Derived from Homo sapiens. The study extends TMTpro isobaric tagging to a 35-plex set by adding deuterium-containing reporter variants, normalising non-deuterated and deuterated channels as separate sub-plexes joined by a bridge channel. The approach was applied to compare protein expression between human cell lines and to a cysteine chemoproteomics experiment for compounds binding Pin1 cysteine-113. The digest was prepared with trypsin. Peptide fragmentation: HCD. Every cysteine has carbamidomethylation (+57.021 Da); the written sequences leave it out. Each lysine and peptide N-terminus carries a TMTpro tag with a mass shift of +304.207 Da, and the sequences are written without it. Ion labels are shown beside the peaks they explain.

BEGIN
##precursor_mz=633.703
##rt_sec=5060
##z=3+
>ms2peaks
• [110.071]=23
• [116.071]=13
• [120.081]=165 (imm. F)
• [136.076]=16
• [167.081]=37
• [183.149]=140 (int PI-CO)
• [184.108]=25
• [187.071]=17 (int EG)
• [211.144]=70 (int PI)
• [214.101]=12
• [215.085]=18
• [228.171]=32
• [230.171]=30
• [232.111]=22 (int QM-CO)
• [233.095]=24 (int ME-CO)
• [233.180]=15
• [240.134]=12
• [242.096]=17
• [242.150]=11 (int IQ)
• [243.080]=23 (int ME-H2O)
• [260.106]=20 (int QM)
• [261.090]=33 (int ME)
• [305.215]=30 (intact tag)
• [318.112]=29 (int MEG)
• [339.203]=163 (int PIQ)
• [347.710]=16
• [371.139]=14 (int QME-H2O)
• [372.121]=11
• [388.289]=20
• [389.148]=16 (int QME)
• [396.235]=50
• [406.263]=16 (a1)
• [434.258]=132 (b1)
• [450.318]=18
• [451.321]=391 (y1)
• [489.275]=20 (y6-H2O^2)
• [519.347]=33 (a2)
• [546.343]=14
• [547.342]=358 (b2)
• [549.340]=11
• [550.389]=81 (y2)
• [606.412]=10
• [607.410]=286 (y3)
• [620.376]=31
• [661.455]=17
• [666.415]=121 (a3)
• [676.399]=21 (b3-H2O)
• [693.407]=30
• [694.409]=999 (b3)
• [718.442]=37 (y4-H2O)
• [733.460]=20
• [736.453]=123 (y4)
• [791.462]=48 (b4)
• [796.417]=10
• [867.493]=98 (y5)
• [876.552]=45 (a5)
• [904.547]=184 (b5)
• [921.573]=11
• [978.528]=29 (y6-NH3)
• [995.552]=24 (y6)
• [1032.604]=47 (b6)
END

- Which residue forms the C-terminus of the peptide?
  The residue is lysine (K).

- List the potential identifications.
  ELFPIQMEGVK, probability 99%

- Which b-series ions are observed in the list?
  b1, b2, b3, b4, b5 and b6.